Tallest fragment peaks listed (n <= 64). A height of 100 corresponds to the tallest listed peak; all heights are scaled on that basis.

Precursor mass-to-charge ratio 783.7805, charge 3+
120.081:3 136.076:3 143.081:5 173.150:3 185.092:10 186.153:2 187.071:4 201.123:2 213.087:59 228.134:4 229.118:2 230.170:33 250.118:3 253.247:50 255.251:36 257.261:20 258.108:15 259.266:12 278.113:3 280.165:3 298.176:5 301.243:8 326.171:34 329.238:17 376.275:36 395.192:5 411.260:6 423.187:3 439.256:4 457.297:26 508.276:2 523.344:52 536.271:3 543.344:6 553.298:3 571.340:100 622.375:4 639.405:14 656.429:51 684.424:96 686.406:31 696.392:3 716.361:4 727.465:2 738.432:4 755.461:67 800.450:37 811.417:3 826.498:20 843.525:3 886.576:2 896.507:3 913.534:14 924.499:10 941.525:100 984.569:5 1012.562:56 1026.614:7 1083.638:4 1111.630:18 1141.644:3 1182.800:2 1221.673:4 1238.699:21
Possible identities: {"[+229.1629]-VQNIAADAVPDLLNYFK[+229.1629]": "99%"}
Mods: a TMT 6/10/11-plex tag on the N-terminus and a TMT 6/10/11-plex tag on K17
Molecular formula: C103[13C]8H175N23[15N]2O30
Monoisotopic mass: 2348.3146 Da
Mass error: +2.2 ppm
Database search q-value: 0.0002
From protein: Aminopeptidase (KIW84_051242, A0A9D4WJM1)
Location: 666-682
Organism: Pisum sativum
Neutral mass: 2348.320 Da
Peak assignments: {"b3": 571.340, "b7": 941.525, "b4": 684.424, "b5": 755.461, "int(PD)": 213.087, "b8": 1012.562, "y2": 523.344, "a4": 656.429, "y4": 800.450, "y1": 376.275, "int(PDL)": 326.171, "cleaved tag": 230.170, "y3": 686.406, "b2": 457.297, "y8": 1238.699, "b6": 826.498, "b9": 1111.630, "b1": 329.238, "int(AAD)": 258.108, "y5": 913.534, "b7-NH3": 924.499, "int(PD-CO)": 185.092, "a1": 301.243, "y6": 1026.614, "a3": 543.344, "int(AA)": 143.081, "a8": 984.569, "a9": 1083.638, "int(PDLL)": 439.256, "y8-NH3": 1221.673, "b5-NH3": 738.432, "int(AD)": 187.071, "int(NI)": 228.134, "int(PDLLNY)": 716.361, "y7": 1141.644, "immonium F": 120.081, "int(NY-CO)": 250.118, "immonium Y": 136.076, "int(PDLLN)": 553.298, "y5-NH3": 896.507, "y10-NH3++": 696.392, "int(NY)": 278.113, "a5": 727.465, "int(DL-CO)": 201.123, "int(DL)": 229.118}

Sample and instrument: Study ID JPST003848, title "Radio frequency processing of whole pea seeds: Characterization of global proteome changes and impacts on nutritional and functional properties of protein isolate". Source organism: Lathyrus oleraceus subsp. oleraceus. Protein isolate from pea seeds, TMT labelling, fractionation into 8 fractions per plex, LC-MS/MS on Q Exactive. Sample details: material: seed protein isolate. Digested with trypsin. Spectra were acquired on Q Exactive.